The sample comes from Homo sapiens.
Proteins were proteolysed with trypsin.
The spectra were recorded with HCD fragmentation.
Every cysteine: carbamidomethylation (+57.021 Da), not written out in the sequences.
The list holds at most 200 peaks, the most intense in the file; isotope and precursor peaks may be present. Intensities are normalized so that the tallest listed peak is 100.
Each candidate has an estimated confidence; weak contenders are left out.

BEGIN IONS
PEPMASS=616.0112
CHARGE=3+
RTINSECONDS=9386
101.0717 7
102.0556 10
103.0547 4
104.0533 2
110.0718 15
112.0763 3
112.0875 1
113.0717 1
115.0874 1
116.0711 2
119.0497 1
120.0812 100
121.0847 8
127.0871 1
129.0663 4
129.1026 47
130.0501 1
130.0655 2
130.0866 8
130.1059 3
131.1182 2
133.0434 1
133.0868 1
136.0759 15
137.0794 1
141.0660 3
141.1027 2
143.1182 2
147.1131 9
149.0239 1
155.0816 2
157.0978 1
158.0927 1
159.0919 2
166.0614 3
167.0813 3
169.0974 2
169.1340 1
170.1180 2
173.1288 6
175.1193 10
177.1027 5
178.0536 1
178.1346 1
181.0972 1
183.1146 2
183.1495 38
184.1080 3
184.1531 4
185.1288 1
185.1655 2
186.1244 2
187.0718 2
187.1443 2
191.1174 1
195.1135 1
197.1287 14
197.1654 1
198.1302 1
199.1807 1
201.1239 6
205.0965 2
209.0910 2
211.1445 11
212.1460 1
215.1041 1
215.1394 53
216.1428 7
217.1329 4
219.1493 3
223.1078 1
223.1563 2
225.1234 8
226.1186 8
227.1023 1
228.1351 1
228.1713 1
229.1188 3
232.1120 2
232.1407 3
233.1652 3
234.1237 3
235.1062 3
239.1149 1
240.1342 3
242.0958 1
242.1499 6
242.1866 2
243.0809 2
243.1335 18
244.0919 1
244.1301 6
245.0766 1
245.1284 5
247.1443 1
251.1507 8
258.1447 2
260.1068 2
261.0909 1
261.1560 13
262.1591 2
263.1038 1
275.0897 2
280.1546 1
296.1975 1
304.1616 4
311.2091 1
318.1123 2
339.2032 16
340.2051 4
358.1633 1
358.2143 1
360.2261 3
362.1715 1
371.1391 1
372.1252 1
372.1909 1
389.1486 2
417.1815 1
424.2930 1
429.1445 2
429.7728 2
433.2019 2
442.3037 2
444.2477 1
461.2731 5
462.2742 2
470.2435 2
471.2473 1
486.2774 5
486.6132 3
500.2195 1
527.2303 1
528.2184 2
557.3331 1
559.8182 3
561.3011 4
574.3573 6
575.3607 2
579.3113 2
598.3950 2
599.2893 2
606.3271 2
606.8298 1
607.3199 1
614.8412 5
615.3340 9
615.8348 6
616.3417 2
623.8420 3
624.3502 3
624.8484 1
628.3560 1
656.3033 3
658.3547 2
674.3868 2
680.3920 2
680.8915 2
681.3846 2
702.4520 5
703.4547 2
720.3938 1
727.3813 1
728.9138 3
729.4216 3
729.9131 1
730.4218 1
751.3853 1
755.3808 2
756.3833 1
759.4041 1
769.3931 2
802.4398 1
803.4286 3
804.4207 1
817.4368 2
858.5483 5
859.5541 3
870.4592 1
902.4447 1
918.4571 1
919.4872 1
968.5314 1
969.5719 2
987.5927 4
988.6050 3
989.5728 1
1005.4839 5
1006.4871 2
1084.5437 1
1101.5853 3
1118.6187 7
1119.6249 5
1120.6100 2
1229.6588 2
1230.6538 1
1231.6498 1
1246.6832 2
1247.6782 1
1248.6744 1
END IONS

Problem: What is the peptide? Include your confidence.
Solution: ELFPIQMEGVKLTVNK [confident, 99%]

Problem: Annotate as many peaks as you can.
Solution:
* 147.1131 = y1
* 261.1560 = y2
* 360.2261 = y3
* 461.2731 = y4
* 574.3573 = y5
* 702.4520 = y6
* 858.5483 = y8
* 429.7728 = y8++
* 987.5927 = y9
* 1118.6187 = y10
* 559.8182 = y10++
* 1246.6832 = y11
* 623.8420 = y11++
* 680.3920 = y12++
* 728.9138 = y13++
* 486.2774 = y13+++
* 802.4398 = y14++
* 243.1335 = b2
* 129.1026 = y1-H2O
* 130.0866 = y1-NH3
* 244.1301 = y2-NH3
* 444.2477 = y4-NH3
* 557.3331 = y5-NH3
* 969.5719 = y9-H2O
* 1101.5853 = y10-NH3
* 1229.6588 = y11-NH3
* 720.3938 = y13-NH3++
* 225.1234 = b2-H2O
* 372.1909 = b3-H2O
* 102.0556 = a1
* 215.1394 = a2
* 157.0978 = int(GV)
* 173.1288 = int(TV-CO)
* 183.1146 = int(TV-H2O)
* 183.1495 = int(PI-CO)
* 187.0718 = int(EG)
* 201.1239 = int(TV)
* 211.1445 = int(PI)
* 217.1329 = int(FP-CO)
* 228.1713 = int(VK)
* 232.1120 = int(QM-CO)
* 242.1499 = int(IQ)
* 242.1866 = int(KL)
* 243.0809 = int(ME-H2O)
* 245.1284 = int(FP)
* 260.1068 = int(QM)
* 261.0909 = int(ME)
* 318.1123 = int(MEG)
* 339.2032 = int(PIQ)
* 358.2143 = int(LFP)
* 371.1391 = int(QME-H2O)
* 389.1486 = int(QME)
* 417.1815 = int(MEGV)
* 442.3037 = int(VKLT)
* 470.2435 = int(PIQM)
* 599.2893 = int(PIQME)
* 101.0717 = immonium Q
* 104.0533 = immonium M
* 120.0812 = immonium F
* 121.0847 = immonium F isotope
* 184.1531 = int(PI-CO) isotope
* 212.1460 = int(PI) isotope
* 216.1428 = a2 isotope
* 262.1591 = y2 isotope
* 340.2051 = int(PIQ) isotope
* 462.2742 = y4 isotope
* 486.6132 = y13+++ isotope
* 575.3607 = y5 isotope
* 680.8915 = y12++ isotope
* 703.4547 = y6 isotope
* 729.4216 = y13++ isotope
* 859.5541 = y8 isotope
* 1119.6249 = y10 isotope
* 1230.6538 = y11-NH3 isotope
* 1231.6498 = y11-NH3 2nd isotope
* 1247.6782 = y11 isotope
* 1248.6744 = y11 2nd isotope